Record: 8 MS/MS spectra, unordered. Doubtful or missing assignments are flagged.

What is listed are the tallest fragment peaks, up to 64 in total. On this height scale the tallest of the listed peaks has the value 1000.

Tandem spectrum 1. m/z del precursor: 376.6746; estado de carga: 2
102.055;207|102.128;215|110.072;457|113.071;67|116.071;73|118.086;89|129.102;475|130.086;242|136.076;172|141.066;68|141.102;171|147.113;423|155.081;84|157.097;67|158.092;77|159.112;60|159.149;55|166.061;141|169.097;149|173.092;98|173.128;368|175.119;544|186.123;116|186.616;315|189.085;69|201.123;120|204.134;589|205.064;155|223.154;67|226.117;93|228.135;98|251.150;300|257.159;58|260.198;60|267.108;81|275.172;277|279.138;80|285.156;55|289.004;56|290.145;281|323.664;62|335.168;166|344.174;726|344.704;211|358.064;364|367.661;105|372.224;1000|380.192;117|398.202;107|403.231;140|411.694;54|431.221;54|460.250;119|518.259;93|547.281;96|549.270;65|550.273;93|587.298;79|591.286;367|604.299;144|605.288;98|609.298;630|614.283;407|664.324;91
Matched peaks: 175.119 y1, 290.145 y2, 403.231 y3, 460.250 y4, 547.281 y5, 604.299 y6, 205.064 b2, 158.092 y1-NH3, 141.066 b2-CH4SO, 398.202 b5-CH4SO, 344.174 precursor-CH4SO++, 367.661 precursor-NH3++
Best candidate: M(ox)GSGLDR picked at isotope +1 (prob. 90%)
Explained intensity: 20%; Protein match: Heterogeneous nuclear ribonucleoprotein M (hnrnpm, F1R2E0); Measured neutral mass: 751.335 Da (M+1 peak); Order taken from the database: none

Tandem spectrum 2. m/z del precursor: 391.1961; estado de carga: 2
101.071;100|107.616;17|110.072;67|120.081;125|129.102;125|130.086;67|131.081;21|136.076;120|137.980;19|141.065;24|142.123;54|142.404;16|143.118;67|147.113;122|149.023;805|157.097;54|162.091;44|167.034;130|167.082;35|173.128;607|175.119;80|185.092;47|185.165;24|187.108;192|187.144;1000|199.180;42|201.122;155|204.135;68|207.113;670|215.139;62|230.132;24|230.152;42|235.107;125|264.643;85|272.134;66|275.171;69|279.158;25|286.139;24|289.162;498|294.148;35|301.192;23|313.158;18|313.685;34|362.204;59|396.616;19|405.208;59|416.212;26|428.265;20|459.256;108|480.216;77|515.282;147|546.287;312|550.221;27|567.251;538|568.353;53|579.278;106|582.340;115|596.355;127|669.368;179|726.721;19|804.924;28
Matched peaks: 147.113 y1, 204.135 y2, 275.171 y3, 362.204 y4, 459.256 y5, 230.132 y5++, 546.287 y6, 235.107 b2, 129.102 y1-H2O, 130.086 y1-NH3, 187.108 y2-NH3, 264.643 y6-H2O++, 207.113 a2, 294.148 a3, 120.081 imm. F
Best candidate: SFSPSAGK picked at isotope +1 (prob. 90%)
Explained intensity: 27%; Protein match: Vitellogenin 3, phosvitinless isoform X1 (vtg3, A0AC58GPD5); Residues: 765-772; Measured neutral mass: 780.378 Da (M+1 peak); Order taken from the database: S1-F2

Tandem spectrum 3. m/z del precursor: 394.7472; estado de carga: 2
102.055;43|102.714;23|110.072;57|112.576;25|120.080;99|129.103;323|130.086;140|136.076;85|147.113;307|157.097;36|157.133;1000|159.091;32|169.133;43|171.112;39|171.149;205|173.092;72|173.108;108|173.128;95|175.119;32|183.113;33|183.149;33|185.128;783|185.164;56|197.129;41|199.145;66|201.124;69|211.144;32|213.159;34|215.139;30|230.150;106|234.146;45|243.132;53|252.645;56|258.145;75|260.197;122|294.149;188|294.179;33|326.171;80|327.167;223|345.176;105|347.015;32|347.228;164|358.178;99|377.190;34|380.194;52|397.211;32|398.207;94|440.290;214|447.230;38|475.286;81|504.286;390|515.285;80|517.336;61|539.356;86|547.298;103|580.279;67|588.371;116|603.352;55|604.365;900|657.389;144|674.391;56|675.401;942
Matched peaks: 147.113 y1, 260.197 y2, 347.228 y3, 517.336 y5, 604.365 y6, 675.401 y7, 185.128 b2, 129.103 y1-H2O, 130.086 y1-NH3, 657.389 y7-H2O, 157.133 a2, 171.112 internal GL, 173.128 internal LS-CO, 183.113 internal LS-H2O, 201.124 internal LS, 258.145 internal SGL, 345.176 internal SGLS
Best candidate: IASGLSIK (prob. 90%)
Explained intensity: 60%; Measured neutral mass: 787.480 Da; Order taken from the database: G4-L5

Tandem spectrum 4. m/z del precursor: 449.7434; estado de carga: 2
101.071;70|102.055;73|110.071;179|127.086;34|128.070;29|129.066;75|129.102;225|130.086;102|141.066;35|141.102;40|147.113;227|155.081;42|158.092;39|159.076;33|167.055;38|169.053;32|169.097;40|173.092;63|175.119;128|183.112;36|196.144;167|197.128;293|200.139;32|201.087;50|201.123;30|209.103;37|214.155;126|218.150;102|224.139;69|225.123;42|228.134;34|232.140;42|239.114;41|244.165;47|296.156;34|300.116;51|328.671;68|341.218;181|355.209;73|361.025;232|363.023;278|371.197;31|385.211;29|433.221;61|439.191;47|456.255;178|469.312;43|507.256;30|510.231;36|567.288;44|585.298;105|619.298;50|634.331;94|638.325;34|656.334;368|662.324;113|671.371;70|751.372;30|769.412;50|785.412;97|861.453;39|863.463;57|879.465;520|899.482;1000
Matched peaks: 147.113 y1, 218.150 y2, 355.209 y3, 456.255 y4, 585.298 y5, 656.334 y6, 328.671 y6++, 769.412 y7, 385.211 y7++, 751.372 b7, 129.102 y1-H2O, 130.086 y1-NH3, 200.139 y2-H2O, 201.123 y2-NH3, 567.288 y5-H2O, 638.325 y6-H2O, 224.139 b2-H2O, 225.123 b2-NH3, 296.156 b3-NH3, 662.324 b6-H2O, 101.071 a1, 214.155 a2, 439.191 internal AETH, 102.055 imm. E, 110.071 imm. H
Best candidate: QLAETHAK picked at isotope +1 (prob. 99%)
Explained intensity: 37%; Protein match: Plectin (pleca, A0A8M9P1W1); Residues: 1587-1594; Measured neutral mass: 897.472 Da (M+1 peak); Order taken from the database: none

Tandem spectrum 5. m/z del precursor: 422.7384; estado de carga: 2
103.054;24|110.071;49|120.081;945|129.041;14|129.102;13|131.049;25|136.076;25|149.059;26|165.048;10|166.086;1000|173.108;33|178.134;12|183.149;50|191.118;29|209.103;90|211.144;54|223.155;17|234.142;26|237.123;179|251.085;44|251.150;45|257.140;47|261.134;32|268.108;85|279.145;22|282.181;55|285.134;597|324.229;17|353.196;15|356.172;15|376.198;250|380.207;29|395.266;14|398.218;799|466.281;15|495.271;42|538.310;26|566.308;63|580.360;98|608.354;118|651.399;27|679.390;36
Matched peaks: 166.086 y1, 237.123 y2, 285.134 b2, 398.218 b3, 495.271 b4, 608.354 b5, 679.390 b6, 380.207 b3-H2O, 257.140 a2, 580.360 a5, 651.399 a6, 183.149 internal LP-CO, 211.144 internal LP, 223.155 internal HL-CO, 251.150 internal HL, 282.181 internal PIA, 324.229 internal LPI, 395.266 internal LPIA, 110.071 imm. H, 120.081 imm. F
Best candidate: FHLPIAF (prob. 95%)
Explained intensity: 83%; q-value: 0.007; Protein match: Cytochrome c oxidase subunit 6C (cox6c, Q6ZM23); Residues: 18-24; Measured neutral mass: 843.462 Da; Order taken from the database: F1-H2

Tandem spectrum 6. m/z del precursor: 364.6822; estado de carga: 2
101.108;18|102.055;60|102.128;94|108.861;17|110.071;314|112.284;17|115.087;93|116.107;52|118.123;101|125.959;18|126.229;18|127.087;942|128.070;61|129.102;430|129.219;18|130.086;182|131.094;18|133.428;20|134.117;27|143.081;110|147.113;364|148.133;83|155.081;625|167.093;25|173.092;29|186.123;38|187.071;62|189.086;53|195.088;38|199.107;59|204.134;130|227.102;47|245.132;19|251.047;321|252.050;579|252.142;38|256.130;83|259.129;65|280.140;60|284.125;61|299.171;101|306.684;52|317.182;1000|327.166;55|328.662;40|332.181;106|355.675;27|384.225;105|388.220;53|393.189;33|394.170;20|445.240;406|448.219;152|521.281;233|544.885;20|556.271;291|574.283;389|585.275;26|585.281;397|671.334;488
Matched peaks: 147.113 y1, 448.219 y4, 585.281 y5, 328.662 y6++, 143.081 b2, 280.140 b3, 129.102 y1-H2O, 130.086 y1-NH3, 384.225 y4-CH4SO, 521.281 y5-CH4SO, 115.087 a2, 252.142 a3, 332.181 precursor-CH4SO++, 101.108 imm. K, 110.071 imm. H
Best candidate: AAHGPM(ox)K picked at isotope +1 (prob. 60%) / AAHGP(ox)MK picked at isotope +1 (prob. 10%) / GPPGDTGK (prob. 5%)
Measured neutral mass: 727.350 Da (M+1 peak)

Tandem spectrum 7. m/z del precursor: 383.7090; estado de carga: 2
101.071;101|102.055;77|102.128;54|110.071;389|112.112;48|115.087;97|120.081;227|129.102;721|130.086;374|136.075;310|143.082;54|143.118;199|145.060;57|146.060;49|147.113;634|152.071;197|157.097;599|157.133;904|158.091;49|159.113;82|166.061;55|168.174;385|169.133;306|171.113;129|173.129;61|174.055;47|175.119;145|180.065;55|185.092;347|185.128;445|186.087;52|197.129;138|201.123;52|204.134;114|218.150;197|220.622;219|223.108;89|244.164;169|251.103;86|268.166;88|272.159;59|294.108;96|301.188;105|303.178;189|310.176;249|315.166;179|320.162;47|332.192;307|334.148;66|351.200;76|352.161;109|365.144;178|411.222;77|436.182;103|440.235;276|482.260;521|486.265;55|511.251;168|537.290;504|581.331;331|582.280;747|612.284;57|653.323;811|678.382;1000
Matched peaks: 147.113 y1, 310.176 y2, 411.222 y3, 482.260 y4, 581.331 y5, 678.382 y6, 185.092 b2, 129.102 y1-H2O, 130.086 y1-NH3, 157.097 a2, 268.166 internal PVA, 272.159 internal VAT, 136.075 imm. Y
Best candidate: SPVATYK picked at isotope +1 (prob. 90%)
Explained intensity: 36%; Protein match: Titin isoform X1 (ttn.1, A0AC58GHJ4); Residues: 311-317; Measured neutral mass: 765.403 Da (M+1 peak); Order taken from the database: none

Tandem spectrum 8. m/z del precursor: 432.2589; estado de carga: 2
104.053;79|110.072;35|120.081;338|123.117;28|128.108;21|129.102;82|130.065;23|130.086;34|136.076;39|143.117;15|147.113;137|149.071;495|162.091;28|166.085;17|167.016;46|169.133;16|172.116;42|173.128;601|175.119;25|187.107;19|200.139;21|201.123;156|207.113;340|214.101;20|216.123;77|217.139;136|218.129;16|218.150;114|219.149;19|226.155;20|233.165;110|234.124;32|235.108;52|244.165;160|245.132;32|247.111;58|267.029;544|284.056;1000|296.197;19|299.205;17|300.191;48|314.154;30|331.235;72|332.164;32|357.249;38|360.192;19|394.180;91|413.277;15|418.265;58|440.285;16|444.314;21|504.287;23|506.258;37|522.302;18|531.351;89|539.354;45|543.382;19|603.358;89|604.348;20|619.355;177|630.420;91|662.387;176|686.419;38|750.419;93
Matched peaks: 147.113 y1, 218.150 y2, 331.235 y3, 418.265 y4, 531.351 y5, 662.387 y6, 201.123 b2, 332.164 b3, 129.102 y1-H2O, 130.086 y1-NH3, 200.139 y2-H2O, 314.154 b3-H2O, 173.128 a2, 104.053 imm. M
Best candidate: SLMLSIAK picked at isotope +1 (prob. 99%)
Explained intensity: 26%; Protein match: Troponin I type 2a (Skeletal, fast), tandem duplicate 1 isoform X1 (tnni2a.1, A0AC58IV62); Residues: 16-23; Measured neutral mass: 862.503 Da (M+1 peak); Order taken from the database: S1-L2

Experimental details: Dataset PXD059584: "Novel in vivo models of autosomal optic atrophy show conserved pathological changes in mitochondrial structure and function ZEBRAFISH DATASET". Sample from Danio rerio. Sample details: material: larval heads. Digestion: trypsin. MS used: Q Exactive. Where isotope peaks gave a fragment's charge, it was converted to its singly charged m/z.